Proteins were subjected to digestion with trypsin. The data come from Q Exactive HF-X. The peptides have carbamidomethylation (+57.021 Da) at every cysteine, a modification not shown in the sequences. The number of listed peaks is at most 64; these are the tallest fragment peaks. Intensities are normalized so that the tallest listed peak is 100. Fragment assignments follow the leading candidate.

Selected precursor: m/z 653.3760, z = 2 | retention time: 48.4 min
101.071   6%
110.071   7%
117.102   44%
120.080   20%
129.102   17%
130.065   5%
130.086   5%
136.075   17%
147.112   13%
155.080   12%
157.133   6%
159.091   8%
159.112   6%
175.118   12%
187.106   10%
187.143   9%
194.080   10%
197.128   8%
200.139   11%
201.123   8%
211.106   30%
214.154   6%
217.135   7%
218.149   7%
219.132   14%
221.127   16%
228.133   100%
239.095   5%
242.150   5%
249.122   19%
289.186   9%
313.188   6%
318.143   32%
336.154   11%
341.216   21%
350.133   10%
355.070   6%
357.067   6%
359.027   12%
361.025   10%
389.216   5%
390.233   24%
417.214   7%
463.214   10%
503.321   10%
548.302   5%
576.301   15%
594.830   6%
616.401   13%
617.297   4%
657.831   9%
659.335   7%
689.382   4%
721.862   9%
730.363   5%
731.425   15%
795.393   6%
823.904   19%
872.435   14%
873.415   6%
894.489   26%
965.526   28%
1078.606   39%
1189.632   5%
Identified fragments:
y1 147.112
y2 218.149
y3 289.186
y4 390.233
y5 503.321
y6 616.401
y7 731.425
y8 894.489
y9 965.526
y10 1078.606
b2 228.133
b3 341.216
y1-H2O 129.102
y1-NH3 130.086
y2-NH3 201.123
y11-NH3 1189.632
y11-H2O^2 594.830
b2-NH3 211.106
a2 200.139
QL-CO internal 214.154
QL internal 242.150
QLA internal 313.188
AYD internal 350.133
LAYD internal 463.214
Imm-Q 101.071
Imm-Y 136.075
Call: VQLAYDLLTAAK - 0.99
Mods: none | Chemical formula: C60H100N14O18 | Theoretical neutral mass: 1304.7340 Da | Bonds covered: 10 of 11 | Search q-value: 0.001 | Measured neutral mass: 1304.737 Da | Residues whose order the peaks leave open: V1-Q2